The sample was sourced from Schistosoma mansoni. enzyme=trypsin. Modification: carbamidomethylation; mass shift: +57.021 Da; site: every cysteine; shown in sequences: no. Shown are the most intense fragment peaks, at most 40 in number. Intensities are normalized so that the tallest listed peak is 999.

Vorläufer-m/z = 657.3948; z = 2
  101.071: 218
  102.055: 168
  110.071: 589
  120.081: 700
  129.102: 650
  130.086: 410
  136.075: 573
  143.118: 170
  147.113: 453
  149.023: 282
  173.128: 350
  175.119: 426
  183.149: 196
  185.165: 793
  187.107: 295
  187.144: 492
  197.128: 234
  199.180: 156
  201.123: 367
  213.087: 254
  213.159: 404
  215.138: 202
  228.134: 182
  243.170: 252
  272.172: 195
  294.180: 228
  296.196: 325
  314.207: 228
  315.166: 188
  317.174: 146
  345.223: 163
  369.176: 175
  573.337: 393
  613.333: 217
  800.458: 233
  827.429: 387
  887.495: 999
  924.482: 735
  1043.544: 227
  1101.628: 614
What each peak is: 175.12 y_1 +R | 272.17 y_2 +P | 573.34 y_5 +SLT | 800.46 y_7 +NI | 887.50 y_8 +S | 1101.63 y_10 +TI | 213.16 b_2 +LV | 314.21 b_3 +T | 296.20 b_3-18 | 185.17 a_2 | 315.17 internal ISN
Peptide: LVTISNISLTPR (confidence 0.99)
Chemical formula: C58H104N16O18
Calculated mass: 1312.7715 Da
Precursor mass error: +2.7 ppm
Cleavages seen: 7 of 11
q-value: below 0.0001
From protein: ATP-diphosphohydrolase 1 (ATPDase1, Q7YTA4)
Organism: Schistosoma mansoni
Precursor neutral mass: 1312.775 Da